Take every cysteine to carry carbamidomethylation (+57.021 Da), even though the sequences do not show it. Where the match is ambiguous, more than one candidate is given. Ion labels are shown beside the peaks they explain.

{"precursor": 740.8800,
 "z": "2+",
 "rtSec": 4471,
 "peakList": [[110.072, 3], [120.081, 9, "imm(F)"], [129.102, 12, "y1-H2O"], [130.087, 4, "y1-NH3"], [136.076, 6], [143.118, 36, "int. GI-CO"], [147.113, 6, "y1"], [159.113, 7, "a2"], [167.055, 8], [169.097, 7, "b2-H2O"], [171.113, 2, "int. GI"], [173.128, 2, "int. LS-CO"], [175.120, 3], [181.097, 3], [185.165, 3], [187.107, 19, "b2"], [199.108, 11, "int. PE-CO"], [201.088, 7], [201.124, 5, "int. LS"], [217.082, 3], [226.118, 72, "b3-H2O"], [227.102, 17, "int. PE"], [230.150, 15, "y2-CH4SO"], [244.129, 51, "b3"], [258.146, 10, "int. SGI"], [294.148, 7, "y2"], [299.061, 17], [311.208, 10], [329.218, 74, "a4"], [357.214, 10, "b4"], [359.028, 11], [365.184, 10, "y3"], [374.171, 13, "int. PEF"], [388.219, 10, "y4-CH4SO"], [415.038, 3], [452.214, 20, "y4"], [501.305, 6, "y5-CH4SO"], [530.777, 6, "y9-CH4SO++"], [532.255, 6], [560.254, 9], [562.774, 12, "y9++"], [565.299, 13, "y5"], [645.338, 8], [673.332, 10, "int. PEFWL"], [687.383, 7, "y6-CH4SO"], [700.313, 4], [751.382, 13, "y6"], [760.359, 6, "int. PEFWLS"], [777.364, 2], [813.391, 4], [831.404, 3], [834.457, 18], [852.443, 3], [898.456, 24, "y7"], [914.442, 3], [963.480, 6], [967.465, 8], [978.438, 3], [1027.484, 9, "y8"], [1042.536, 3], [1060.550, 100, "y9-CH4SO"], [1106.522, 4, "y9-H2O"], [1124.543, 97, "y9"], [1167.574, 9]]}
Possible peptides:
1. VSGIPEFWLSAM(ox)K (very strong)
Elemental formula: C69H105N15O19S | Share of listed intensity explained: 82% | Backbone bonds with an ion: 11 of 12 | Protein match: Nucleosome assembly protein (SMACR_04506, A0A8S9A309) | Location: 276-288 | Residues the ladder does not order: V1-S2

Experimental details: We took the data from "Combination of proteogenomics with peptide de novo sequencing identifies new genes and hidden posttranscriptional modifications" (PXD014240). Species: Sordaria macrospora. Experimental condition: strain: R19027 (wild type); genotype: wild type; genome: PRJNA391581; material: mycelium; time: 7 days; medium: BMM liquid medium; method: trypsin digestion, pH 8. Protein digestion was performed with trypsin.